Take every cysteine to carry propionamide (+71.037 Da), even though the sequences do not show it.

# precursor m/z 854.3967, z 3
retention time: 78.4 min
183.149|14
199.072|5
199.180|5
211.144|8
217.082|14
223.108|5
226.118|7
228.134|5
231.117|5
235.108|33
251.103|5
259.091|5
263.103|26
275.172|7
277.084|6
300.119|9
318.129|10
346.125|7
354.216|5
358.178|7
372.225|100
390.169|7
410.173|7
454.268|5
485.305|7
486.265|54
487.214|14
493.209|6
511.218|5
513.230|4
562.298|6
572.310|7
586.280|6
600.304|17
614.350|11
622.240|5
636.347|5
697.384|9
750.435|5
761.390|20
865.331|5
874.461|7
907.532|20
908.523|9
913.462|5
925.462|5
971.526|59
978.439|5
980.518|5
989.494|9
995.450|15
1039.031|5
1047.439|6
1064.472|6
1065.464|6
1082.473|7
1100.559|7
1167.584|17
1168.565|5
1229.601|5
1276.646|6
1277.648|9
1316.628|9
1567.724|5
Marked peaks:
m/z 275.172: y3 +GAK
m/z 372.225: y4 +P
m/z 485.305: y5 +I
m/z 614.350: y6 +E
m/z 761.390: y7 +M[+15.9949]
m/z 874.461: y8 +I
m/z 971.526: y9 +P
m/z 486.265: y9^2
m/z 1100.559: y10 +E
m/z 1229.601: y11 +E
m/z 1316.628: y12 +S
m/z 263.103: b2 +DF
m/z 410.173: b3 +F
m/z 511.218: b4 +T
m/z 995.450: b8
m/z 1082.473: b9 +S
m/z 697.384: y7-CH4SO
m/z 454.268: y9-CH4SO^2
m/z 493.209: b4-H2O
m/z 622.240: b5-H2O
m/z 865.331: b7-NH3
m/z 978.439: b8-NH3
m/z 1064.472: b9-H2O
m/z 1065.464: b9-NH3
m/z 235.108: a2
m/z 183.149: internal-PI-CO
m/z 199.072: internal-SE-H2O
m/z 211.144: internal-PI
m/z 217.082: internal-SE
m/z 223.108: internal-SY-CO
m/z 226.118: internal-PGA
m/z 228.134: internal-NL
m/z 251.103: internal-SY
m/z 259.091: internal-EE
m/z 277.084: internal-M[+15.9949]E
m/z 346.125: internal-SEE
m/z 358.178: internal-PIM[+15.9949]
m/z 390.169: internal-IM[+15.9949]E
m/z 600.304: internal-PIM[+15.9949]EI
Top candidate: DFFTEQNLSYSEEPIM[+15.9949]EIPGAK
Match probability: 0.99
Chemical formula: C114H169N25O40S; Monoisotopic mass: 2560.1679 Da; Precursor mass error: +0.1 ppm; Intensity explained: 74%; Cleavages seen: 15 of 21; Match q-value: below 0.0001; Taxon: Bos taurus; Neutral mass: 2560.168 Da; Order taken from the database: D1-F2, E5-L8, G20-K22

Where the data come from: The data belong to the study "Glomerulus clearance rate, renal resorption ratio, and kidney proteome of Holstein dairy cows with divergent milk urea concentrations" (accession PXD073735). The sample comes from Bos taurus. Sample conditions: strain: German Holstein; material: kidney cortex and medulla; medium: total mixed ration, 15% crude protein. The sample was digested using trypsin. The mass spectrometer used for acquisition was Q Exactive HF.